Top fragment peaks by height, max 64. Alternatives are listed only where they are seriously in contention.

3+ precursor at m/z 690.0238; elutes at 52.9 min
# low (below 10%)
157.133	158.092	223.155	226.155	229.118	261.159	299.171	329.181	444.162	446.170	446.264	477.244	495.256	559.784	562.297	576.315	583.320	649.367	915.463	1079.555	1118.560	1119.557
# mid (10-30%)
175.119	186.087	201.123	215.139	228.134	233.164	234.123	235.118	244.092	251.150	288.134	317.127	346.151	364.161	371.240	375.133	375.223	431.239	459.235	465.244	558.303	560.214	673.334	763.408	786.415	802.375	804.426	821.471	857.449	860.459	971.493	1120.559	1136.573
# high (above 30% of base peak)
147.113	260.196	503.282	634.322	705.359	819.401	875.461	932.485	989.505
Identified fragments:
| m/z | ion |
|---|---|
| 147.113 | y1 |
| 158.092 | AN-CO internal |
| 186.087 | AN internal |
| 201.123 | DL-CO internal |
| 223.155 | HI-CO internal |
| 228.134 | LN internal |
| 229.118 | DL internal |
| 233.164 | FL-CO internal |
| 235.118 | PH internal |
| 244.092 | GAD internal |
| 251.150 | HI internal |
| 260.196 | y2 |
| 261.159 | FL internal |
| 299.171 | LAN internal |
| 317.127 | NAM internal |
| 346.151 | b3-H2O |
| 364.161 | b3 |
| 375.133 | MGAD internal |
| 375.223 | y3 |
| 446.264 | y4 |
| 459.235 | b4-H2O |
| 465.244 | HIVD internal |
| 477.244 | b4 |
| 495.256 | b9++ |
| 503.282 | y5 |
| 558.303 | b5-H2O |
| 559.784 | b10-H2O++ |
| 562.297 | PHIVD internal |
| 576.315 | b5 |
| 634.322 | y6 |
| 673.334 | b6-H2O |
| 705.359 | y7 |
| 786.415 | b7-H2O |
| 802.375 | y8-NH3 |
| 804.426 | b7 |
| 819.401 | y8 |
| 857.449 | b8-H2O |
| 875.461 | b8 |
| 915.463 | y9-NH3 |
| 932.485 | y9 |
| 971.493 | b9-H2O |
| 989.505 | b9 |
| 1079.555 | y10 |
| 1118.560 | b10-H2O |
| 1119.557 | b10-H2O M+1 |
| 1120.559 | b10-H2O M+2 |
| 1136.573 | b10 |
Leading candidate: EPHIVDLANFLNAMGADIK, 99%
Mods: none; Molecular formula: C92H146N24O28S; Calculated mass: 2067.0459 Da; Mass error: +1.8 ppm; Explained intensity: 83%; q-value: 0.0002; Protein: UDP-N-acetylglucosamine 1-carboxyvinyltransferase (murA3, L7VTM8); Residues: 189-207

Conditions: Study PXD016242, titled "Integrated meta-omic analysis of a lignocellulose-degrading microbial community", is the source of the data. Peptides were generated by digestion with trypsin. The measurements used Q Exactive as the mass spectrometer and HCD for fragmentation.